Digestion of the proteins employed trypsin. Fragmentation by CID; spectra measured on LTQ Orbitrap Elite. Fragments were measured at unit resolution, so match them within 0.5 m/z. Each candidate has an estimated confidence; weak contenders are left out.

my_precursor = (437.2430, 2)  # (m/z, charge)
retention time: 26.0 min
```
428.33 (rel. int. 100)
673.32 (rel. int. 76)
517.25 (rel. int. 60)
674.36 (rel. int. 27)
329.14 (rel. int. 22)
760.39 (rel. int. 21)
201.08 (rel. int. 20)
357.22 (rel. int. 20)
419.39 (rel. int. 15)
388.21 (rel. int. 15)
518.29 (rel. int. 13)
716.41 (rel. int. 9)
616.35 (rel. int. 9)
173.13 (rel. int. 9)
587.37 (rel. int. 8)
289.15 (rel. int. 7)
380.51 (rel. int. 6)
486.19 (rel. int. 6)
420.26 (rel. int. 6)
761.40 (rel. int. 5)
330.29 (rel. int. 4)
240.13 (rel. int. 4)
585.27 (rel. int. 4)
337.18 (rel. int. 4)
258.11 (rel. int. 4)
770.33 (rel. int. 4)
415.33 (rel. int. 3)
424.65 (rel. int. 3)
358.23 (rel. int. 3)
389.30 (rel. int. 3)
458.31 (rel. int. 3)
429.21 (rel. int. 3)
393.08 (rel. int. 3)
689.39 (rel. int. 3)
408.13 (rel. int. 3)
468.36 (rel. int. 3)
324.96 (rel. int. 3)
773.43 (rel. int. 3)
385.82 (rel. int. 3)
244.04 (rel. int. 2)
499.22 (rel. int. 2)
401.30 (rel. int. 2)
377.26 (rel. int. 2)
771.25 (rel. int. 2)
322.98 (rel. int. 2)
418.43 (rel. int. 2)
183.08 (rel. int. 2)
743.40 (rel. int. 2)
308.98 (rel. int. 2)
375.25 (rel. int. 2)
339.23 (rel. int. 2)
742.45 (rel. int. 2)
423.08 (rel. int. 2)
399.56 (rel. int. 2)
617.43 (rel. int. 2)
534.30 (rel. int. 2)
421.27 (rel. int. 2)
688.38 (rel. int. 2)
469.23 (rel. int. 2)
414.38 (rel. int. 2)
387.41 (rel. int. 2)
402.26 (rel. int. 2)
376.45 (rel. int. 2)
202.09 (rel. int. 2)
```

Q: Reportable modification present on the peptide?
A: No, none to report.

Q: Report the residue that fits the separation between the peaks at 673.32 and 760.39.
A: Between the peaks lies a gap of 87.07, matching serine (S), for which the residue mass is 87.03.

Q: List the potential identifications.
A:
1. LSGVEVNR (prob. 0.99)

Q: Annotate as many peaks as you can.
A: 289.15 [y2 +NR], 388.21 [y3 +V], 517.25 [y4 +E], 616.35 [y5 +V], 673.32 [y6 +G], 337.18 [y6^2], 760.39 [y7 +S], 201.08 [b2 +LS], 258.11 [b3 +G], 357.22 [b4 +V], 486.19 [b5 +E], 585.27 [b6 +V], 499.22 [y4-H2O], 743.40 [y7-NH3], 183.08 [b2-H2O], 240.13 [b3-H2O], 173.13 [a2], 428.33 [precursor-H2O^2], 358.23 [b4 M+1], 389.30 [y3 M+1], 518.29 [y4 M+1], 617.43 [y5 M+1], 674.36 [y6 M+1], 761.40 [y7 M+1]

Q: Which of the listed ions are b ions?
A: b2, b3, b4, b5 and b6.

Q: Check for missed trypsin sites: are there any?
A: No missed cleavages.

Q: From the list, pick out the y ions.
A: y2, y3, y4, y5, y6 and y7.